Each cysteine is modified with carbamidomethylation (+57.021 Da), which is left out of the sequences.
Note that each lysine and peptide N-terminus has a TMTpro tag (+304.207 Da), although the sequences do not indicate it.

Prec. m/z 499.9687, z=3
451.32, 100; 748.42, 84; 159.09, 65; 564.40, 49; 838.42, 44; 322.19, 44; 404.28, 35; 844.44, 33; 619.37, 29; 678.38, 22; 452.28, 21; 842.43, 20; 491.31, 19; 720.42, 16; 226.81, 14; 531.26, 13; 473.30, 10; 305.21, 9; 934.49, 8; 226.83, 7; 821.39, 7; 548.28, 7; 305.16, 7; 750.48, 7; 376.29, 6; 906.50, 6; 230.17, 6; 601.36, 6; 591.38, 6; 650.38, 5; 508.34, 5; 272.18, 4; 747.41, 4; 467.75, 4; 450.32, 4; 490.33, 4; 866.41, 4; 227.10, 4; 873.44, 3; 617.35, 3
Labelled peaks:
y1: 451.32
y2: 564.40
y3: 750.48
b1: 404.28
b2: 491.31
b3: 619.37
b4: 748.42
b5: 934.49
b2-H2O: 473.30
b3-H2O: 601.36
a1: 376.29
a3: 591.38
a4: 720.42
a5: 906.50
imm(W): 159.09
cleaved tag: 305.21
Putative peptide: VSQEWIK, probability 99%
Mods: only the fixed ones
Formula: C57[13C]14H114N12[15N]4O18
Calculated monoisotopic mass: 1496.8848 Da
Intensity explained: 61%
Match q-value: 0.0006
Taxon: Bdellovibrio bacteriovorus
Precursor neutral mass: 1496.884 Da
Order not shown by the fragments: none

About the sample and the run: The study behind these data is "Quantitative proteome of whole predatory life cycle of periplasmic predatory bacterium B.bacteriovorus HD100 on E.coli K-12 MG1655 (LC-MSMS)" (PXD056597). The sample is from Bdellovibrio bacteriovorus HD100. Sample conditions: strain: HD100 and K-12 MG1655; material: cell pellet; genotype: wild type; medium: Ca/HEPES buffer. Enzymatic digestion was performed using trypsin. Measurements were performed with Orbitrap Fusion Lumos as the instrument.